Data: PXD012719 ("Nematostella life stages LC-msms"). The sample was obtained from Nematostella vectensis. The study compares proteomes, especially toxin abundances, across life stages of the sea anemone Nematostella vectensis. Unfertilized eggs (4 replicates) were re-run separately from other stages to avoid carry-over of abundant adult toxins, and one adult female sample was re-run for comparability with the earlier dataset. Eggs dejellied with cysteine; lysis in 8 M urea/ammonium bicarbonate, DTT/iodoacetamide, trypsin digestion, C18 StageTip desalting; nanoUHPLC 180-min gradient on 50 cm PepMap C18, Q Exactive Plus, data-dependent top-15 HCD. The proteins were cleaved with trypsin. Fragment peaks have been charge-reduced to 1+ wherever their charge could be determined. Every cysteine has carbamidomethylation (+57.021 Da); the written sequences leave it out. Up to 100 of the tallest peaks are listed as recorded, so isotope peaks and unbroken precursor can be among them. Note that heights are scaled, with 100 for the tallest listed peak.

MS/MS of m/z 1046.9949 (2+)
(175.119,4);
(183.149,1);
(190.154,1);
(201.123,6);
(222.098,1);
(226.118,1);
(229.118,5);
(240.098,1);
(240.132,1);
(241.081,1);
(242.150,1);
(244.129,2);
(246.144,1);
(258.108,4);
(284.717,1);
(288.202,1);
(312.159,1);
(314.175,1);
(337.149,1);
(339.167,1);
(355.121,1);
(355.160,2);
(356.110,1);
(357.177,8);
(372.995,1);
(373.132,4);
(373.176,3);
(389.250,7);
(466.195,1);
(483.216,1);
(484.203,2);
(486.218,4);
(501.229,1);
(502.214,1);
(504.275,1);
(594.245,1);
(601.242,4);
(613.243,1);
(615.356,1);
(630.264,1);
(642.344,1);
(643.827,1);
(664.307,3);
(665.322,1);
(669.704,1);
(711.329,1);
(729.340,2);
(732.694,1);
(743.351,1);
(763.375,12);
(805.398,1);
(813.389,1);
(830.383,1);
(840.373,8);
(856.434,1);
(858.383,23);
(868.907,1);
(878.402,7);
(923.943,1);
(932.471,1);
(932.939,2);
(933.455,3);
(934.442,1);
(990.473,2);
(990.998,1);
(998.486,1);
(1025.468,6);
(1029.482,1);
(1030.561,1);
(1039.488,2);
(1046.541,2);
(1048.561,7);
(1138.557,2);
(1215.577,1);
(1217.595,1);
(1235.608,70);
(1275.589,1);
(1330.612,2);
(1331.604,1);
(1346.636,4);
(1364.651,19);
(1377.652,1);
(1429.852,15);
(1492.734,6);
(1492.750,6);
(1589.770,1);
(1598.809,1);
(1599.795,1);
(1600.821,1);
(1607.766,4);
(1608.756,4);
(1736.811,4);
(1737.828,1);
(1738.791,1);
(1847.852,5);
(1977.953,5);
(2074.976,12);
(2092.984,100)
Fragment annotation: y1 +R = 175.12, y2 +L = 288.20, y3 +T = 389.25, y4 +D = 504.28, y5 +C = 664.31, y6 +V = 763.38, y7 +D = 878.40, y8 +F = 1025.47, y9 +L = 1138.56, y10 +P = 1235.61, y11 +E = 1364.65, y12 +K = 1492.75, y13 +D = 1607.77, y14 +E = 1736.81, y14(2+) = 868.91, y15(2+) +Q = 932.94, y16 +L = 1977.95, b2 +DL = 229.12, b3 +Q = 357.18, b4 +E = 486.22, b5 +D = 601.24, b6 +K = 729.34, b7 +E = 858.38, b10 +PLF = 1215.58, b11 +D = 1330.61, y10-H2O = 1217.60, y11-H2O = 1346.64, y13-H2O = 1589.77, y15-NH3 = 1847.85, b3-H2O = 339.17, b6-H2O = 711.33, b7-H2O = 840.37, a2 = 201.12, a7 = 830.38, precursor = 2092.98, QE-H2O internal = 240.10, LQ internal = 242.15, DK internal = 244.13, QE internal = 258.11, QED-H2O internal = 355.12, QED internal = 373.13, QEDK internal = 501.23, EDKE internal = 502.21, b11 13C = 1331.60, y13 13C = 1608.76, y14 13C = 1737.83
Best hit: DLQEDKEPLFDVCDTLR (near certain, 99%)
Formula: C89H141N23O33S; Matched intensity: 82%; Cleavages seen: 16 of 16; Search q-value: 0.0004; Protein: Argininosuccinate lyase (NEMVEDRAFT_v1g172052, A7SM51); Location: 307-323; Neutral mass: 2091.975 Da; Order not fixed by the main ion series: none